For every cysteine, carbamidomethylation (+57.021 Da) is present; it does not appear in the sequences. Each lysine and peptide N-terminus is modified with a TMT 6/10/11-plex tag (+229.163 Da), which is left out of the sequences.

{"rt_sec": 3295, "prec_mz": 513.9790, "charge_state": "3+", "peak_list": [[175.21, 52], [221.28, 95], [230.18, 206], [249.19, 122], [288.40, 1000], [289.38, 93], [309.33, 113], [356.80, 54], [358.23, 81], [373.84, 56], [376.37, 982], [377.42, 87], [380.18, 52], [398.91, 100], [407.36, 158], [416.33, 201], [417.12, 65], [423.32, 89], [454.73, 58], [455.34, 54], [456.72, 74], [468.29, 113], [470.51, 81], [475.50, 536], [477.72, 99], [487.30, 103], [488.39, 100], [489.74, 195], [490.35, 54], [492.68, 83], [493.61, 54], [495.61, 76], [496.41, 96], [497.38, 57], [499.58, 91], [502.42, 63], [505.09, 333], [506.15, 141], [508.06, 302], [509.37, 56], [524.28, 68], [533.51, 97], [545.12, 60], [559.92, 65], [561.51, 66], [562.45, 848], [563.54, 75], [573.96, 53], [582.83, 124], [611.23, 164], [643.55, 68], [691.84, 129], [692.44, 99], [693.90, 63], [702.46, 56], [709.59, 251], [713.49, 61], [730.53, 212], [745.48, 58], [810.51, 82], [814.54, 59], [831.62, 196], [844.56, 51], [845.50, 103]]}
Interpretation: RGSSITFSVK, 99%
Mods: only the fixed ones | Theoretical neutral mass: 1538.9186 Da | Precursor error: -2.2 ppm | Cleavages seen: 6 of 9 | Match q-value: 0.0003 | Species: Mus musculus | Neutral mass: 1538.915 Da | Order not shown by the fragments: R1-S4
Matched peaks: y1 (376.37); y3 (562.45); y2 (475.50); precursor-H2O+++ (508.06); y4 (709.59); b5 (730.53); b6++ (416.33); b6 (831.62); b7++ (489.74); b6-H2O++ (407.36); b9++ (582.83); b4++ (309.33); b8++ (533.51); y1 M+1 (377.42); y5 (810.51); y3 M+1 (563.54); a3 (502.42); b5-NH3 (713.49); b6-NH3 (814.54); b9-H2O++ (573.96)

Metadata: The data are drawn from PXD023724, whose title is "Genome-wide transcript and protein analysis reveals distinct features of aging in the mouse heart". Source species: Mus musculus. Sample conditions: strain: Diversity Outbred; material: heart; mixed in run: 10 mice of ages 6, 12 and 18 months, both sexes. Proteolysis was carried out with trypsin. Peptides were fragmented with CID and the spectra were recorded on Orbitrap Fusion. Fragments were measured at unit resolution, so match them within 0.5 m/z.